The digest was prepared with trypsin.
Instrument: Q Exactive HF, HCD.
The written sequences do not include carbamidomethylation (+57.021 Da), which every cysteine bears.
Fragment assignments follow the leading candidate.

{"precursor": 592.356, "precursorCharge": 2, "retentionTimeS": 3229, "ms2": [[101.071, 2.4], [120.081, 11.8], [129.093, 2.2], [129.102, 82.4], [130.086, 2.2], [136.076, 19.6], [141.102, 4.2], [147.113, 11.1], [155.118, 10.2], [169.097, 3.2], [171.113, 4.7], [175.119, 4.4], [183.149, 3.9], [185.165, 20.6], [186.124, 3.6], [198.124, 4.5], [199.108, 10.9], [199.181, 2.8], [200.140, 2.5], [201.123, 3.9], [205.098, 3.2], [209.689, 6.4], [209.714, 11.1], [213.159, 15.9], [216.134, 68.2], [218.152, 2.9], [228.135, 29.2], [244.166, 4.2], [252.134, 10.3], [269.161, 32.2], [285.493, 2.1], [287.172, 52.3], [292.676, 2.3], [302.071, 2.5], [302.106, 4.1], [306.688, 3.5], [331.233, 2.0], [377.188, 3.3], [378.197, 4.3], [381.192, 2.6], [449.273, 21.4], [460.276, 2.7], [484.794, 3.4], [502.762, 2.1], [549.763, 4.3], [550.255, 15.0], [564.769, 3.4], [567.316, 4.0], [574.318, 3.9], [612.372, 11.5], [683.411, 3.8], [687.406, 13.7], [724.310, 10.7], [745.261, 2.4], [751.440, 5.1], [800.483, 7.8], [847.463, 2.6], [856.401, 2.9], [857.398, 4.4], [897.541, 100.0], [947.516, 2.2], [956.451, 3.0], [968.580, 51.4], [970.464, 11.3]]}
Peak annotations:
y(1) +K: 147.113
y(2) +A: 218.152
y(3) +L: 331.233
y(4) +E: 460.276
y(5) +N: 574.318
y(6) +I: 687.406
y(7) +I: 800.483
y(8) +P: 897.541
y(8)++: 449.273
y(9) +A: 968.580
y(9)++: 484.794
b(2) +SK: 216.134
b(3) +A: 287.172
y(1)-H2O: 129.102
y(1)-NH3: 130.086
y(2)-H2O: 200.140
y(2)-NH3: 201.123
b(2)-H2O: 198.124
b(2)-NH3: 199.108
b(3)-H2O: 269.161
int(AP-CO): 141.102
int(AP): 169.097
int(IN): 228.135
int(PIINE): 567.316
Best hit: SKAPIINELAK
Confidence in the match: 99%
Alternative assignments: nothing close
Chemical formula: C53H94N14O16 | Calculated monoisotopic mass: 1182.6972 Da | Matched intensity: 68% | Bond coverage: 9 of 10 | Protein's organism: Liquorilactobacillus hordei